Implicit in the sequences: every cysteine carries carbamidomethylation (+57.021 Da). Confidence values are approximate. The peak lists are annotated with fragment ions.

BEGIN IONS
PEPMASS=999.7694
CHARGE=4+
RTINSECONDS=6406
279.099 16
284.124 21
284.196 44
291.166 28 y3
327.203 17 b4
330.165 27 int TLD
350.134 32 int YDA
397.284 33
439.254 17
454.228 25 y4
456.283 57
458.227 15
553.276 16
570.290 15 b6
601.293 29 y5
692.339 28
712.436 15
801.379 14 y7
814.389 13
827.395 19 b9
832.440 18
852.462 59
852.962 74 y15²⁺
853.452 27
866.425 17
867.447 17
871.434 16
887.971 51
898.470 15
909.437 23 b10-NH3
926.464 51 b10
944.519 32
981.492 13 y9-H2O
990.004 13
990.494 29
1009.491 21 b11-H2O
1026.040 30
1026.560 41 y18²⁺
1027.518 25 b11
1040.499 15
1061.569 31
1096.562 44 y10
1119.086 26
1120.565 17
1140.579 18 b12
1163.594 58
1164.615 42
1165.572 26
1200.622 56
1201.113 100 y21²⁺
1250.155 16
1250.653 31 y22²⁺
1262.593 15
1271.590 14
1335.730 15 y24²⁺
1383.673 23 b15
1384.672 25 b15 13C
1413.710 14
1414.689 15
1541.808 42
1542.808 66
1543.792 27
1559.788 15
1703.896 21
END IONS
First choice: AIAANEADAVTLDAGLVYDAYLAPNNLK(me3)PVVAEFYGSK (confidence 35%) or other (confidence 65%)

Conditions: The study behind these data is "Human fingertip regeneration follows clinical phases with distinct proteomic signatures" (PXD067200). Sample from Homo sapiens. Recorded for this sample: material: wound fluid; clinical group: fingertip amputation wound; treatment: silicone finger cap. The enzyme used for digestion was trypsin. Instrument | Q Exactive HF.